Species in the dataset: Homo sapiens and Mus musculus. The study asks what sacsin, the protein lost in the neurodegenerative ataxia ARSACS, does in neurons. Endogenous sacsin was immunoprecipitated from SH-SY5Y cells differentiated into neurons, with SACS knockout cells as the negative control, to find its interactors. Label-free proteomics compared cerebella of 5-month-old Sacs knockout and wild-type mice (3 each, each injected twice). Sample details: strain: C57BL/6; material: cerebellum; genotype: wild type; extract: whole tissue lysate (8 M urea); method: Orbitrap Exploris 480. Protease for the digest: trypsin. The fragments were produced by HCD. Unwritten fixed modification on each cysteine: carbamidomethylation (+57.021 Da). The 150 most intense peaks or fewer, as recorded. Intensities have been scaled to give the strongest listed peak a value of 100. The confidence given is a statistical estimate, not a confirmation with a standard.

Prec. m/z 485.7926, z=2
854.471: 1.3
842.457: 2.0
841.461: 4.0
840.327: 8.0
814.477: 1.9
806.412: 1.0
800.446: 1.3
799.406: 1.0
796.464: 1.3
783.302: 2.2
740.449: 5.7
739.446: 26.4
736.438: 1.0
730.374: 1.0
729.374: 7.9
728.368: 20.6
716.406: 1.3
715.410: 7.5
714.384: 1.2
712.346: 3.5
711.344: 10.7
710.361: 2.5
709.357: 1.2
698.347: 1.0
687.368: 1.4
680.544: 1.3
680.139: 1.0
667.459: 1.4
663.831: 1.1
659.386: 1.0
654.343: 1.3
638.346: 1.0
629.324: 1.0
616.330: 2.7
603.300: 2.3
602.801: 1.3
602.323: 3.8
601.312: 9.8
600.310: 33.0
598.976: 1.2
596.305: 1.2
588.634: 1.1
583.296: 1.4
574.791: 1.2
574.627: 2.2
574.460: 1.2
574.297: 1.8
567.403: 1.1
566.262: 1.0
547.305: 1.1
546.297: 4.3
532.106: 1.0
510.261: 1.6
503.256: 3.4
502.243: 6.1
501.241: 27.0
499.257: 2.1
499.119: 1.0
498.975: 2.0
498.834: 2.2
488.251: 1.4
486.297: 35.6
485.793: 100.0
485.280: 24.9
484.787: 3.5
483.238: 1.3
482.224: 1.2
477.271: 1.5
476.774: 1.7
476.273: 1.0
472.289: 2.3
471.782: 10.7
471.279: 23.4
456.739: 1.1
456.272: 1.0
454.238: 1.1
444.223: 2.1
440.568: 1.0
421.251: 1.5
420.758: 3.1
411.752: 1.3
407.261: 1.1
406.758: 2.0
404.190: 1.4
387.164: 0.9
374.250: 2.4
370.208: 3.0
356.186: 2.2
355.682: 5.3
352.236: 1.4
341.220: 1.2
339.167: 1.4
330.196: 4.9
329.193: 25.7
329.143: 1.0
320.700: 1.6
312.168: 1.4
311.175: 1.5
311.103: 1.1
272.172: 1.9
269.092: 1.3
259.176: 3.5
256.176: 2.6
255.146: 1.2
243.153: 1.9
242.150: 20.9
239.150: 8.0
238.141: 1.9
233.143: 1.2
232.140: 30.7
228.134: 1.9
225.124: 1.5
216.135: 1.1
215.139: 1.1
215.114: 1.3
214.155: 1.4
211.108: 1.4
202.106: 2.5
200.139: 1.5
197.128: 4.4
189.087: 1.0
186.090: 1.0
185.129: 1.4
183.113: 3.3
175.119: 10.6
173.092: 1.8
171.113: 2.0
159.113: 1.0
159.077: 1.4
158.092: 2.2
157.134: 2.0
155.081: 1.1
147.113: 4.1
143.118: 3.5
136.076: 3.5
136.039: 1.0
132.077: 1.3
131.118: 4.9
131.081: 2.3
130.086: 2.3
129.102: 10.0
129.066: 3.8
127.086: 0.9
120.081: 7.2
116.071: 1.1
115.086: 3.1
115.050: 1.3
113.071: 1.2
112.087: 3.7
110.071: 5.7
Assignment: VRLVVGDGR
Reliability: 99%
Modifications: none | Elemental formula: C41H75N15O12 | Explained intensity: 36% | Backbone bonds with an ion: 6 of 8 | Protein: Protein-L-isoaspartate(D-aspartate) O-methyltransferase (Pcmt1, P23506) | Location: 136-144 | Taxon: Mus musculus | Precursor neutral mass: 969.571 Da | Residues the ladder does not order: V1-R2, G6-D7
Ions assigned: 175.12 y1, 232.14 y2, 404.19 y4, 503.26 y5, 602.32 y6, 715.41 y7, 256.18 b2, 567.40 b5, 739.45 b7, 796.46 b8, 158.09 y1-NH3, 215.11 y2-NH3, 387.16 y4-NH3, 854.47 y8-NH3, 239.15 b2-NH3, 352.24 b3-NH3, 485.79 prec^2, 329.14 internal VGDG, 112.09 immonium R-NH3, 233.14 y2 isotope, 486.30 prec^2 isotope, 740.45 b7 isotope